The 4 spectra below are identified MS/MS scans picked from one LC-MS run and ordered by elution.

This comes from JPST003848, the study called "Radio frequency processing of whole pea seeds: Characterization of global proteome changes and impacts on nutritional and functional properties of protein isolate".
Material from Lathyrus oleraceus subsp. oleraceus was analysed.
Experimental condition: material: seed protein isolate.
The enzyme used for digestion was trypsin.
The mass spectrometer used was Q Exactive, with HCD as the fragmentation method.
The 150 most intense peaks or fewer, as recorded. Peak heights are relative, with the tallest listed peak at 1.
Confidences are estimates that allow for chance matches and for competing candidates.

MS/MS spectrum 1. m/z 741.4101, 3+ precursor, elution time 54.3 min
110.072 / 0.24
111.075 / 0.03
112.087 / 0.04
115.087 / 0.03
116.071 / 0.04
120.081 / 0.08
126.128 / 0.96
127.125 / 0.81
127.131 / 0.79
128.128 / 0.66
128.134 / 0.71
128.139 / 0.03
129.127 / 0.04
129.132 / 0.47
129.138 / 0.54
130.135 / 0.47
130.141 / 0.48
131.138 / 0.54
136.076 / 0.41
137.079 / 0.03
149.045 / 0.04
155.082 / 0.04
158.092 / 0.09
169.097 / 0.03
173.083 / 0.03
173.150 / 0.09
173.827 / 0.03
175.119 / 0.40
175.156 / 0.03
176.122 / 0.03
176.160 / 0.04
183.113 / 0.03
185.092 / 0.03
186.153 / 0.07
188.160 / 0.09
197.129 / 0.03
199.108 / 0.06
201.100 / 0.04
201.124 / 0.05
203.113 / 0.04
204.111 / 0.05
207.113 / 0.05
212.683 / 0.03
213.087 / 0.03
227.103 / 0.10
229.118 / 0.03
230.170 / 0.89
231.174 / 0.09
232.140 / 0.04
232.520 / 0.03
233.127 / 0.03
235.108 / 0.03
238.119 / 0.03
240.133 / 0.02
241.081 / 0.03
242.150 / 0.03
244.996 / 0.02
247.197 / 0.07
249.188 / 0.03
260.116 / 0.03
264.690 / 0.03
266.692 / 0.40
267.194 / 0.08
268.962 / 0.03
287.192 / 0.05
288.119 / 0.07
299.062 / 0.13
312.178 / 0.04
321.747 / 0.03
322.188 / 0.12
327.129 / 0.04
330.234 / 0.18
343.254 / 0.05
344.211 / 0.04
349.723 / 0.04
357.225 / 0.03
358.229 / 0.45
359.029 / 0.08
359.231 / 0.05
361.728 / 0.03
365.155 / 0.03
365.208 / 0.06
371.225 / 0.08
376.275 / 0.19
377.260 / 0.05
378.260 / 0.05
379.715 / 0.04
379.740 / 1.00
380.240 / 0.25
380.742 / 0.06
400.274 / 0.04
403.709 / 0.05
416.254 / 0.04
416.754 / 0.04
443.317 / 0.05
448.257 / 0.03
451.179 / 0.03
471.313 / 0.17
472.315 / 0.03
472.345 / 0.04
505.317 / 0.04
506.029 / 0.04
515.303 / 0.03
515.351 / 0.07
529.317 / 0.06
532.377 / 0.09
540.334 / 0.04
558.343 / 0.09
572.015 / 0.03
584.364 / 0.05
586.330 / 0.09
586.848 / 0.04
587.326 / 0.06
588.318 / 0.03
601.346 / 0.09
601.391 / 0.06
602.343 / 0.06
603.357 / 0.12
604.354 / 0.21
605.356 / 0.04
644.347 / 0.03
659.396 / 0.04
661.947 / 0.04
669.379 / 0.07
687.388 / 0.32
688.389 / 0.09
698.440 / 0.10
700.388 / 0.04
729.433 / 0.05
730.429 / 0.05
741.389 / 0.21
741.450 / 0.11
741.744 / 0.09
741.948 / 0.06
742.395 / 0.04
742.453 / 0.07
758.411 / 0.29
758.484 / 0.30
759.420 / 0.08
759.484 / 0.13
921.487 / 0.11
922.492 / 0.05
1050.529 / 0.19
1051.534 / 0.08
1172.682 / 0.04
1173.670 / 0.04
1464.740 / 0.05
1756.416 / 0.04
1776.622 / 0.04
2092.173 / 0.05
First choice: [TMT6plex]-QISEAYEVLSDPEK[TMT6plex]R
Reliability: secure, 99%
Peaks accounted for: 175.119 -> y1; 532.377 -> y2; 266.692 -> y2++; 379.740 -> y4++; 1172.682 -> y8; 586.848 -> y8++; 358.229 -> b1; 471.313 -> b2; 558.343 -> b3; 687.388 -> b4; 921.487 -> b6; 1050.529 -> b7; 1464.740 -> b11; 158.092 -> y1-NH3; 515.351 -> y2-NH3; 371.225 -> y4-NH3++; 540.334 -> b3-H2O; 669.379 -> b4-H2O; 330.234 -> a1; 443.317 -> a2; 659.396 -> a4; 183.113 -> internal IS-H2O; 185.092 -> internal DP-CO; 199.108 -> internal PE-CO; 201.124 -> internal IS; 207.113 -> internal AY-CO; 213.087 -> internal DP; 227.103 -> internal PE; 229.118 -> internal EV; 235.108 -> internal AY; 288.119 -> internal SEA; 451.179 -> internal SEAY; 584.364 -> internal PEK[TMT6plex]; 112.087 -> Imm-R-NH3; 136.076 -> Imm-Y; 230.170 -> cleaved tag; 126.128 -> reporter ion; 127.125 -> reporter ion; 127.131 -> reporter ion; 128.128 -> reporter ion; 128.134 -> reporter ion; 128.139 -> reporter ion; 129.127 -> reporter ion; 129.132 -> reporter ion; 129.138 -> reporter ion; 130.135 -> reporter ion; 130.141 -> reporter ion; 131.138 -> reporter ion; 137.079 -> Imm-Y isotope; 176.122 -> y1 isotope; 231.174 -> cleaved tag isotope; 267.194 -> y2++ isotope; 359.231 -> b1 isotope; 380.240 -> y4++ isotope; 380.742 -> y4++ 2nd isotope; 472.315 -> b2 isotope; 688.389 -> b4 isotope; 922.492 -> b6 isotope; 1051.534 -> b7 isotope

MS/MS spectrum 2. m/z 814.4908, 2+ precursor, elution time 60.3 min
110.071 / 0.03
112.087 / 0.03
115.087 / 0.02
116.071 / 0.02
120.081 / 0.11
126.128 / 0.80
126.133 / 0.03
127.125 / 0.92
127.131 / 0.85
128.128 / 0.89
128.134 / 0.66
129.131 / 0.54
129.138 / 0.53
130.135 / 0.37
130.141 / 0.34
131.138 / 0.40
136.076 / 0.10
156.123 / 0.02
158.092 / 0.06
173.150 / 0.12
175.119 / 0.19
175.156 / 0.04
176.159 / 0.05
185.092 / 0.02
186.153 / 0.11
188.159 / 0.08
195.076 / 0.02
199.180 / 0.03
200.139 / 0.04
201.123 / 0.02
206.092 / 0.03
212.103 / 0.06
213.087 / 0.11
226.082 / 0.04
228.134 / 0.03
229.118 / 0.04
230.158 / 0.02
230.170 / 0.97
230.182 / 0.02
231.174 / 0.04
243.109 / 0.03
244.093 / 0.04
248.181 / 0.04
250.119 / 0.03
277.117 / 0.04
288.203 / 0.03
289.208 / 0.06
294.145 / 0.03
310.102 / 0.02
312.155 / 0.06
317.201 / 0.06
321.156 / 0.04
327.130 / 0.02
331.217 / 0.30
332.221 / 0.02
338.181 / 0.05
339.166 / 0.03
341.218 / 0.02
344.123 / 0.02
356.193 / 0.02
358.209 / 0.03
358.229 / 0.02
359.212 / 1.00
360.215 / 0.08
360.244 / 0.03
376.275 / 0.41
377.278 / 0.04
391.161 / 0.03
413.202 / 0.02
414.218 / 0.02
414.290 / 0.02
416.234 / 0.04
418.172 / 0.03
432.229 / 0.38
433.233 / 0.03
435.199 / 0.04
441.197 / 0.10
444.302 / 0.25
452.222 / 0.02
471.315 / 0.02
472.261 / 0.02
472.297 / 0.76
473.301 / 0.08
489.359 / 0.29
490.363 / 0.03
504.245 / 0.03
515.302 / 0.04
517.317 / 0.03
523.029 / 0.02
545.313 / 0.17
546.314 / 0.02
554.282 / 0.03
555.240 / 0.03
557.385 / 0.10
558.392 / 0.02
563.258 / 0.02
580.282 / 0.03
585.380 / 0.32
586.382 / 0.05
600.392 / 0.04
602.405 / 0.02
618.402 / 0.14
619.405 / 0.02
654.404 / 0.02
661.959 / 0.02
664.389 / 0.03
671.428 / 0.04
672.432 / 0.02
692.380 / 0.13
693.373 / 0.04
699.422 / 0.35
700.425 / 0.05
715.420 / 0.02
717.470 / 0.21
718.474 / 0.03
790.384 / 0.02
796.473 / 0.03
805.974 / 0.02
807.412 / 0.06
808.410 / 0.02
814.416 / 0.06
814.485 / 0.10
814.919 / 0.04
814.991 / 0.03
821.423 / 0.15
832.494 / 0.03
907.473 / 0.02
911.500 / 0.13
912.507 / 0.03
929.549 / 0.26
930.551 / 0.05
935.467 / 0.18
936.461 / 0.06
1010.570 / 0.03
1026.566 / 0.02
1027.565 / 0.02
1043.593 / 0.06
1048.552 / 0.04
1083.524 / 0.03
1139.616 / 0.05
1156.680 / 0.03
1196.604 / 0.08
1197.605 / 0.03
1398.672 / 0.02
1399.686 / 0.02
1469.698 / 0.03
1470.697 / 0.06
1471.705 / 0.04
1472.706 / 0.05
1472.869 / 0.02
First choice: [TMT6plex]-ELINPDVEIK[TMT6plex]
Reliability: secure, 99%
Peaks accounted for: 376.275 -> y1; 489.359 -> y2; 618.402 -> y3; 717.470 -> y4; 832.494 -> y5; 929.549 -> y6; 1043.593 -> y7; 1156.680 -> y8; 359.212 -> b1; 472.297 -> b2; 585.380 -> b3; 699.422 -> b4; 796.473 -> b5; 911.500 -> b6; 1010.570 -> b7; 1139.616 -> b8; 600.392 -> y3-H2O; 1026.566 -> y7-NH3; 331.217 -> a1; 444.302 -> a2; 557.385 -> a3; 671.428 -> a4; 805.974 -> parent-NH3++; 814.485 -> parent++; 185.092 -> internal PD-CO; 200.139 -> internal IN-CO; 201.123 -> internal VE-CO; 212.103 -> internal NP; 213.087 -> internal PD; 228.134 -> internal IN; 229.118 -> internal VE; 312.155 -> internal PDV; 327.130 -> internal NPD; 341.218 -> internal LIN; 441.197 -> internal PDVE; 554.282 -> internal PDVEI; 230.170 -> cleaved tag; 126.128 -> reporter ion; 126.133 -> reporter ion; 127.125 -> reporter ion; 127.131 -> reporter ion; 128.128 -> reporter ion; 128.134 -> reporter ion; 129.131 -> reporter ion; 129.138 -> reporter ion; 130.135 -> reporter ion; 130.141 -> reporter ion; 131.138 -> reporter ion; 231.174 -> cleaved tag isotope; 332.221 -> a1 isotope; 360.215 -> b1 isotope; 377.278 -> y1 isotope; 473.301 -> b2 isotope; 490.363 -> y2 isotope; 558.392 -> a3 isotope; 586.382 -> b3 isotope; 619.405 -> y3 isotope; 672.432 -> a4 isotope; 700.425 -> b4 isotope; 718.474 -> y4 isotope; 814.991 -> parent++ isotope; 912.507 -> b6 isotope; 930.551 -> y6 isotope; 1027.565 -> y7-NH3 isotope
Probable co-eluting peptide: [TMT6plex]-SDLFENLQNYR, 2+, precursor 814.42. Ions: 175.119 -> y1; 338.181 -> y2; 432.229 -> b2; 452.222 -> y3; 545.313 -> b3; 580.282 -> y4; 692.380 -> b4; 807.412 -> y6; 821.423 -> b5; 935.467 -> b6; 1048.552 -> b7; 1083.524 -> y8; 1196.604 -> y9

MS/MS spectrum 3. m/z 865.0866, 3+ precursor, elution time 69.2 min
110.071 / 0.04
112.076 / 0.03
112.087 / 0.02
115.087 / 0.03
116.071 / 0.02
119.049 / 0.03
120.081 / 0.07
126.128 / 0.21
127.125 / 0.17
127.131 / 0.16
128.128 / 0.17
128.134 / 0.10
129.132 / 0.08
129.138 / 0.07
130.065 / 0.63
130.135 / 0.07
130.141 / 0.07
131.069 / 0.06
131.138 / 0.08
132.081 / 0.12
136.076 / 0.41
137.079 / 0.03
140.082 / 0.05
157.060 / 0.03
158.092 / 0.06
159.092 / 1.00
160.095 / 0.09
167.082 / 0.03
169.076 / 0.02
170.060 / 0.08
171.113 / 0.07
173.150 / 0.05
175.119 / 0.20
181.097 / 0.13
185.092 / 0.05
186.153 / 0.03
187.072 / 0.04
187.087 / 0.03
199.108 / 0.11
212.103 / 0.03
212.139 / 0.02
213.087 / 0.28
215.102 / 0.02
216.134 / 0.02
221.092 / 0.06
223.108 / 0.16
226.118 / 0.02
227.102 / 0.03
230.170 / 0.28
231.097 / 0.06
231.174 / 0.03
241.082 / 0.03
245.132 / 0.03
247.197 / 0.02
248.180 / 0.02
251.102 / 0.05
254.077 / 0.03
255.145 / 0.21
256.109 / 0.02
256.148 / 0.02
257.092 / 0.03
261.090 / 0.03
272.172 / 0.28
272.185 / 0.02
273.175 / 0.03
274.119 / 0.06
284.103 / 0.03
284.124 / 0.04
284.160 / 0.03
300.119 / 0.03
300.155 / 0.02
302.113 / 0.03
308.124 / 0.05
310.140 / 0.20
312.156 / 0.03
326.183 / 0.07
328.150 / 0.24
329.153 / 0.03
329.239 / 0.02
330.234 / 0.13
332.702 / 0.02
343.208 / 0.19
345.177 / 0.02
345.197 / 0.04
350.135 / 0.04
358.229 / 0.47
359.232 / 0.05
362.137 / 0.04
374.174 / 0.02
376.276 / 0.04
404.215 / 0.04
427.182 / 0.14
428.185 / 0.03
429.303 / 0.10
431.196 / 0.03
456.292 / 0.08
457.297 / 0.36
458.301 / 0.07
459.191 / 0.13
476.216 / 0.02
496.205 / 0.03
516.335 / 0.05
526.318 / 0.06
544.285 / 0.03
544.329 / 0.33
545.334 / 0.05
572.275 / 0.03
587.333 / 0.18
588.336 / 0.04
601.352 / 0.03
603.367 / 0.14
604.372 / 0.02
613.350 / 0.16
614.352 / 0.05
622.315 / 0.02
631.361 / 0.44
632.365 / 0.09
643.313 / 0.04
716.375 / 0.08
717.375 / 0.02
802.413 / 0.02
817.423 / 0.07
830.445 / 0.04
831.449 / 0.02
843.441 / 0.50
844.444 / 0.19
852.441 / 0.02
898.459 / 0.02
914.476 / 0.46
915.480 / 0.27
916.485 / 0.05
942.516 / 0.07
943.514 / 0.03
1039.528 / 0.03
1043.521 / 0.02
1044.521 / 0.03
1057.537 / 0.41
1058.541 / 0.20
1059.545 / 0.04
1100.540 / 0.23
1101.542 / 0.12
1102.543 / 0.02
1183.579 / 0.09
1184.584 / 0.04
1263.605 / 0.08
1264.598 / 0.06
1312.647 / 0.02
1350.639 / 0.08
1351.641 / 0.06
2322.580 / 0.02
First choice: [TMT6plex]-QVSSPDVDWSYGEPTEMLAPR
Reliability: secure, 99%
Peaks accounted for: 175.119 -> y1; 272.172 -> y2; 343.208 -> y3; 456.292 -> y4; 587.333 -> y5; 716.375 -> y6; 817.423 -> y7; 914.476 -> y8; 1043.521 -> y9; 1100.540 -> y10; 1263.605 -> y11; 1350.639 -> y12; 358.229 -> b1; 457.297 -> b2; 544.329 -> b3; 631.361 -> b4; 843.441 -> b6; 942.516 -> b7; 1057.537 -> b8; 158.092 -> y1-NH3; 255.145 -> y2-NH3; 326.183 -> y3-NH3; 526.318 -> b3-H2O; 613.350 -> b4-H2O; 1039.528 -> b8-H2O; 1312.647 -> b10-H2O; 330.234 -> a1; 429.303 -> a2; 516.335 -> a3; 603.367 -> a4; 167.082 -> internal SP-H2O; 171.113 -> internal PT-CO; 181.097 -> internal PT-H2O; 185.092 -> internal SP; 187.072 -> internal GE; 199.108 -> internal PT; 213.087 -> internal PD; 215.102 -> internal DV; 221.092 -> internal YG; 223.108 -> internal SY-CO; 227.102 -> internal EP; 231.097 -> internal TE; 245.132 -> internal ML; 251.102 -> internal SY; 256.109 -> internal WS-H2O; 261.090 -> internal EM; 274.119 -> internal WS; 284.124 -> internal GEP; 300.119 -> internal SPD; 302.113 -> internal DW; 308.124 -> internal SYG; 310.140 -> internal EPT-H2O; 312.156 -> internal PDV; 328.150 -> internal EPT; 350.135 -> internal YGE; 362.137 -> internal TEM; 374.174 -> internal EML; 427.182 -> internal PDVD; 459.191 -> internal PTEM; 572.275 -> internal PTEML; 643.313 -> internal PTEMLA; 112.087 -> Imm-R-NH3; 136.076 -> Imm-Y; 159.092 -> Imm-W; 230.170 -> cleaved tag; 126.128 -> reporter ion; 127.125 -> reporter ion; 127.131 -> reporter ion; 128.128 -> reporter ion; 128.134 -> reporter ion; 129.132 -> reporter ion; 129.138 -> reporter ion; 130.135 -> reporter ion; 130.141 -> reporter ion; 131.138 -> reporter ion; 137.079 -> Imm-Y isotope; 160.095 -> Imm-W isotope; 231.174 -> cleaved tag isotope; 256.148 -> y2-NH3 isotope; 273.175 -> y2 isotope; 329.153 -> internal EPT isotope; 359.232 -> b1 isotope; 428.185 -> internal PDVD isotope; 458.301 -> b2 isotope; 545.334 -> b3 isotope; 588.336 -> y5 isotope; 604.372 -> a4 isotope; 614.352 -> b4-H2O isotope; 632.365 -> b4 isotope; 717.375 -> y6 isotope; 844.444 -> b6 isotope; 915.480 -> y8 isotope; 916.485 -> y8 2nd isotope; 943.514 -> b7 isotope; 1044.521 -> y9 isotope; 1058.541 -> b8 isotope; 1059.545 -> b8 2nd isotope; 1101.542 -> y10 isotope; 1102.543 -> y10 2nd isotope; 1264.598 -> y11 isotope; 1351.641 -> y12 isotope

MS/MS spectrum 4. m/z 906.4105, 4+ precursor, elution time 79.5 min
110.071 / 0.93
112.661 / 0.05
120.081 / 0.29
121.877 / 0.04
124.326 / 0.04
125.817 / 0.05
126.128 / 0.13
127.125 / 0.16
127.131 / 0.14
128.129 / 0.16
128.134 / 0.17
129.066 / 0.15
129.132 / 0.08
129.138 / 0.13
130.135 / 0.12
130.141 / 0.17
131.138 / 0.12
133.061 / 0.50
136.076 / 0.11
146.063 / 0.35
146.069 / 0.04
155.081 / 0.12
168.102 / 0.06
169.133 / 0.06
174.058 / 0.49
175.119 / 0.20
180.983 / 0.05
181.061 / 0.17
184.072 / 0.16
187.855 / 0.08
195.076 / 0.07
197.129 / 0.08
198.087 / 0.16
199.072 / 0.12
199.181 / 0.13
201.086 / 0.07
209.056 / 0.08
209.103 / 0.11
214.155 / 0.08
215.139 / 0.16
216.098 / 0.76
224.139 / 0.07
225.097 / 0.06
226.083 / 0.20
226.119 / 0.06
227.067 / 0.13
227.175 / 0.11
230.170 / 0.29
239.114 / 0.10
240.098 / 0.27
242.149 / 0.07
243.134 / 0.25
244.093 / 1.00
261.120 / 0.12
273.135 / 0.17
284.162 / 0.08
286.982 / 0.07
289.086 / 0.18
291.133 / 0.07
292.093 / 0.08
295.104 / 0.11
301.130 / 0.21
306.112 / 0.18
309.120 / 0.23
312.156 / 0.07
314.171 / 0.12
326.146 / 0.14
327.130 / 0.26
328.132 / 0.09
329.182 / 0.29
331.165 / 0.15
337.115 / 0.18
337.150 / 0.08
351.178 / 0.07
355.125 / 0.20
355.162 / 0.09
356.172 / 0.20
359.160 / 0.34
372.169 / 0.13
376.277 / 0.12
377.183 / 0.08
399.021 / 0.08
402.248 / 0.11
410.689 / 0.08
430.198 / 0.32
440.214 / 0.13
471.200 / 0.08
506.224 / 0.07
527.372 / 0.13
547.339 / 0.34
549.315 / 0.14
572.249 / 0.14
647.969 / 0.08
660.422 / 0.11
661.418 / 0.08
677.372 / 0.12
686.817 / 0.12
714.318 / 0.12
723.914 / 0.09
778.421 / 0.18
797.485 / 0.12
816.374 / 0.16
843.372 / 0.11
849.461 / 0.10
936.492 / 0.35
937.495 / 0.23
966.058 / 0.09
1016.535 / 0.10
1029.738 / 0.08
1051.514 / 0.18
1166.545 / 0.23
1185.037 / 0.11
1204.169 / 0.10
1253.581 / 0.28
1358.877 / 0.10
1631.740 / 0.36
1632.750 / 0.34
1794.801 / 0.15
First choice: [Acetyl]-MDQQSQLLEAATDFAHYPGSHSDDSATQFLNR
Reliability: probable, 90%
Peaks accounted for: 175.119 -> y1; 402.248 -> y3; 549.315 -> y4; 677.372 -> y5; 778.421 -> y6; 849.461 -> y7; 936.492 -> y8; 1051.514 -> y9; 1166.545 -> y10; 1253.581 -> y11; 1631.740 -> y15; 816.374 -> y15++; 1794.801 -> y16; 174.058 -> b1; 289.086 -> b2; 686.817 -> y12-H2O++; 146.063 -> a1; 314.171 -> internal LEA; 329.182 -> internal SQL; 356.172 -> internal FAH; 372.169 -> internal AHY; 377.183 -> internal TQF; 471.200 -> internal DFAH; 110.071 -> Imm-H; 120.081 -> Imm-F; 136.076 -> Imm-Y; 126.128 -> reporter ion; 127.125 -> reporter ion; 127.131 -> reporter ion; 128.129 -> reporter ion; 128.134 -> reporter ion; 129.132 -> reporter ion; 129.138 -> reporter ion; 130.135 -> reporter ion; 130.141 -> reporter ion; 131.138 -> reporter ion; 937.495 -> y8 isotope; 1632.750 -> y15 isotope